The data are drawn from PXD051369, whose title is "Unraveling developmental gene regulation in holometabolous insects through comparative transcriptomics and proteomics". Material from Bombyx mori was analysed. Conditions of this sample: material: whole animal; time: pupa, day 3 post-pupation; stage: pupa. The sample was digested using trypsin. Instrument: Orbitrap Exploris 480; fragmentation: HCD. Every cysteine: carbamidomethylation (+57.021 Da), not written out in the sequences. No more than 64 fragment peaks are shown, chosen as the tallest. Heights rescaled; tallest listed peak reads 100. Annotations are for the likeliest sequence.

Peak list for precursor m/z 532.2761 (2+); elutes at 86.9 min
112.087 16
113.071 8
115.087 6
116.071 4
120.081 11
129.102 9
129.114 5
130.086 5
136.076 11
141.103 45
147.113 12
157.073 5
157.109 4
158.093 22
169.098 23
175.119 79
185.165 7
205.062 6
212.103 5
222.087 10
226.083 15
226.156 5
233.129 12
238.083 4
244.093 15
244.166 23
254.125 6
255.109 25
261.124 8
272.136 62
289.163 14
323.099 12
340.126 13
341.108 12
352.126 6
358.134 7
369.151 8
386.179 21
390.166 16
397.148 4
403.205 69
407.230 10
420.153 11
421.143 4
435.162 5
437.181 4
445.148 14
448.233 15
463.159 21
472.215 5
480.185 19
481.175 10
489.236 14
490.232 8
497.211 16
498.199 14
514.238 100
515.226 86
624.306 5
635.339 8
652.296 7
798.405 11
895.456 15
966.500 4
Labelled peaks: y1 +K 147.113; y2 +P 244.166; y3 +Y 407.230; y5 +EV 635.339; y6 +Y 798.405; y7 +P 895.456; y7²⁺ 448.233; y8 +A 966.500; b2 +PA 169.098; y1-H2O 129.102; y1-NH3 130.086; y2-H2O 226.156; a2 141.103; Imm-Y 136.076
Top candidate: PAPYEVYPK (prob. 0.95)
Calculated monoisotopic mass: 1062.5386 Da
Mass error: -0.9 ppm
Bonds covered: 7 of 8
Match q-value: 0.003
Measured neutral mass: 1062.538 Da